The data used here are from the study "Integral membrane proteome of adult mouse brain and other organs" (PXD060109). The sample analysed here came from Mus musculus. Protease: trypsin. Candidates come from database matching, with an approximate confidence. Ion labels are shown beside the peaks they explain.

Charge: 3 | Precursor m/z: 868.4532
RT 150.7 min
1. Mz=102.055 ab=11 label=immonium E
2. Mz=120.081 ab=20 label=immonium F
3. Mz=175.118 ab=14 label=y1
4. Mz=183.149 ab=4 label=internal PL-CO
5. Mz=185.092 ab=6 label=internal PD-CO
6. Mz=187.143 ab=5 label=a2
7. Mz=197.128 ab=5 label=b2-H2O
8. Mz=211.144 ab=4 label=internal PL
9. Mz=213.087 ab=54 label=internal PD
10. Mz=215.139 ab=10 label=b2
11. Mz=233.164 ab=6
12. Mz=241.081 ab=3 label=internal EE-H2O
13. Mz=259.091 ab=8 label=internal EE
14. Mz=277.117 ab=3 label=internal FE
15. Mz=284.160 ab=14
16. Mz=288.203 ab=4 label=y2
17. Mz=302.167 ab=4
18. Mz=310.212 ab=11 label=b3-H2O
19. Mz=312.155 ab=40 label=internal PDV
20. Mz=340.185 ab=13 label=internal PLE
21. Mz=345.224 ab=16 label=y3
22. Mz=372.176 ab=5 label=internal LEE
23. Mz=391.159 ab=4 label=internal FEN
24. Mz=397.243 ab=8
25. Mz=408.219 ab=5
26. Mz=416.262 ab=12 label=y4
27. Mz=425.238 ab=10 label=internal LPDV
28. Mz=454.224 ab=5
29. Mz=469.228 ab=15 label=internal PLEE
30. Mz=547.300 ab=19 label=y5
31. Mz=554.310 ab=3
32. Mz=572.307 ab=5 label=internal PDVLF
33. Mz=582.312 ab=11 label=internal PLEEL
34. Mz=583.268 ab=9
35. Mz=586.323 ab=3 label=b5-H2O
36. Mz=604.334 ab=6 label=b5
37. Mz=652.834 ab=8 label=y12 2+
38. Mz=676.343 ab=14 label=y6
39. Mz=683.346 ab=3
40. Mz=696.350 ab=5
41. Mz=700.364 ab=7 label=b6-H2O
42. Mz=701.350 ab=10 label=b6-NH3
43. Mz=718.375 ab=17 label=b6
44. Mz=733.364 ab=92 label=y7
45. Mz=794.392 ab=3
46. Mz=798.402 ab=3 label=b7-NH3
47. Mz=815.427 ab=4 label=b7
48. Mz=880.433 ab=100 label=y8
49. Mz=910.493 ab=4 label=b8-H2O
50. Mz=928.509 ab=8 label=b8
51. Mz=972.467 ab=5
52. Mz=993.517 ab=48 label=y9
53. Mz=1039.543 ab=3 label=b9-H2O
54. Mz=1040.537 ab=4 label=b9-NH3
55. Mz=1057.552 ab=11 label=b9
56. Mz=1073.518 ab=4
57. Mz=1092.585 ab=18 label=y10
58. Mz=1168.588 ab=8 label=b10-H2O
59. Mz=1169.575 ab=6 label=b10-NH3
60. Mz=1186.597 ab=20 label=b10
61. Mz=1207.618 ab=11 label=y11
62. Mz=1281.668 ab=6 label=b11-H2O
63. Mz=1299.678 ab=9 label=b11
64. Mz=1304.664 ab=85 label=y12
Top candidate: LTLFENPLEELPDVLFGEMAGLR [near certain]
Modifications: none
Monoisotopic mass: 2602.3353 Da
Precursor error: +1.0 ppm
Share of listed intensity explained: 92%
Backbone bonds with an ion: 19 of 22
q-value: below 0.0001
Source protein: Platelet glycoprotein V (Gp5, O08742)